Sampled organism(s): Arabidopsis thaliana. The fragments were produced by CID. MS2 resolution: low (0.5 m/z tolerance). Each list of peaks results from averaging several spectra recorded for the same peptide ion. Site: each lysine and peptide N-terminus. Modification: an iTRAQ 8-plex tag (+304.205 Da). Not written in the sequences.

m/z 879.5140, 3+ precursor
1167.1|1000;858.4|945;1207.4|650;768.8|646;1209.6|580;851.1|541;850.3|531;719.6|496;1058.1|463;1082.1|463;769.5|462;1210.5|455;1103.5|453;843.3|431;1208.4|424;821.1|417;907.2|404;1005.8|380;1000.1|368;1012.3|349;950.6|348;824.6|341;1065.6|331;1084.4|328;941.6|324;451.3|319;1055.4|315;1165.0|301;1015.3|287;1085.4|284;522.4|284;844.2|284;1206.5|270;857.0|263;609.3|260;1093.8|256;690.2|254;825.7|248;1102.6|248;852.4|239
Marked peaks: 451.3 (y1 +K), 522.4 (y2 +A), 609.3 (y3 +S), 824.6 (y5 +SQ), 719.6 (b7++), 907.2 (b10++ +VYI), 1058.1 (b13++ +SQS), 1093.8 (b14++ +A), 950.6 (y14++ or b11++)
Candidates, best first:
- KLTDEEIVYISQSAK: very strong, 98%
Mods: only the fixed ones
Formula: C97[13C]21H198N27[15N]3O36
Calculated monoisotopic mass: 2635.5201 Da
Source protein: Gamma carbonic anhydrase 2, mitochondrial (GAMMACA2, Q9C6B3)
Location: 191-205
Stretches of unproven order: K1-I7, V8-I10, S11-Q12